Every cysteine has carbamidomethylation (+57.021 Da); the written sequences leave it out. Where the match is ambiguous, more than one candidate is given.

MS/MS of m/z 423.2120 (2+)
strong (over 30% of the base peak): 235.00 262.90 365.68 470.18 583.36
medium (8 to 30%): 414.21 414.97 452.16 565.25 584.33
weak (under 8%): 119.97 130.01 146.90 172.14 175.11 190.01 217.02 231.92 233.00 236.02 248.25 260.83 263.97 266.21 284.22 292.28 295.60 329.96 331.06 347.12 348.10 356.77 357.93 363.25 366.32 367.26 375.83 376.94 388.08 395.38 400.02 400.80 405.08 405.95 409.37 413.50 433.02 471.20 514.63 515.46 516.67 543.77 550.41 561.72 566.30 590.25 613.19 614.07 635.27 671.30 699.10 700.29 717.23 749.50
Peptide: DFLGEHK
Confidence: secure
Competing matches: n/a
Modified residues: none; Precursor error: +1.8 ppm; Share of listed intensity explained: 76%; Backbone bonds with an ion: 5 of 6; Protein: Sulfatase (Amuc_0451, B2UNH7); Location: 469-475; Protein's organism: Akkermansia muciniphila; Order taken from the database: G4-E5
Marked peaks:
m/z 146.90: y1
m/z 235.00: a2
m/z 262.90: b2
m/z 284.22: y2
m/z 365.68: y6^2
m/z 405.08: a4
m/z 414.21: p-18^2
m/z 452.16: y4-18
m/z 470.18: y4
m/z 471.20: y4 M+1
m/z 565.25: y5-18
m/z 583.36: y5
m/z 584.33: y5 M+1
m/z 699.10: b6
m/z 700.29: b6 M+1

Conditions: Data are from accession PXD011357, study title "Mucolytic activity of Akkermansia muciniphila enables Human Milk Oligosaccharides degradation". The specimen is from Akkermansia muciniphila ATCC BAA-835. Experimental condition: strain: Muc T (ATCC BAA-835); material: cells; genotype: wild type; medium: basal medium with 0.5% purified mucin; time: 15 h. Proteolytic enzyme: trypsin. Fragmentation was carried out by CID, with LTQ Orbitrap as the instrument. Low-resolution MS/MS; allow 0.5 m/z on fragment masses.